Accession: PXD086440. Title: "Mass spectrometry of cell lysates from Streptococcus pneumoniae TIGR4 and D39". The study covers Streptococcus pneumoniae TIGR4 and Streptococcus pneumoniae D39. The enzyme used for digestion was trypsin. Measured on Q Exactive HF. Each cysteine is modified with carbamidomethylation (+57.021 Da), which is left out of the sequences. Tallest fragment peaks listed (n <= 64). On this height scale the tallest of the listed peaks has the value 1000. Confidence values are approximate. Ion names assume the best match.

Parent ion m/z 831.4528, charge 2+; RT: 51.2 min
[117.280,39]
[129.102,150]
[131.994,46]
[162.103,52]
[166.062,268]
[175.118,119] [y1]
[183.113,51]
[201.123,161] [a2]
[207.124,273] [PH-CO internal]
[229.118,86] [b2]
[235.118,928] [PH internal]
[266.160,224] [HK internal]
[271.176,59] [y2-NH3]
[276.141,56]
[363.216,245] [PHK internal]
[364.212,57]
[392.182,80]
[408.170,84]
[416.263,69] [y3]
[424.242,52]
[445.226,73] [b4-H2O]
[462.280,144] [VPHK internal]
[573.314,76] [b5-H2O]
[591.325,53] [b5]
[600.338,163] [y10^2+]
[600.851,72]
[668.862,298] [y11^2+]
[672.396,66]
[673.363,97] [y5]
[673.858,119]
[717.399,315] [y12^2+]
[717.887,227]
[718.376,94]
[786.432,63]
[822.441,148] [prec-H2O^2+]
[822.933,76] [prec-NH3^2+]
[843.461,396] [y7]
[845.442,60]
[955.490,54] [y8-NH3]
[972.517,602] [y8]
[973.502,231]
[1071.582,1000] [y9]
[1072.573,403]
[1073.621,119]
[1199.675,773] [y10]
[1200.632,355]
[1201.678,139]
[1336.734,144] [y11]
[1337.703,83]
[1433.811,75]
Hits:
1. EVPHKVEGLQEQLR - 99%
Molecular formula: C72H120N22O23
Calculated mass: 1660.8897 Da
Precursor error: +0.8 ppm
Intensity explained: 68%
Neutral mass: 1660.891 Da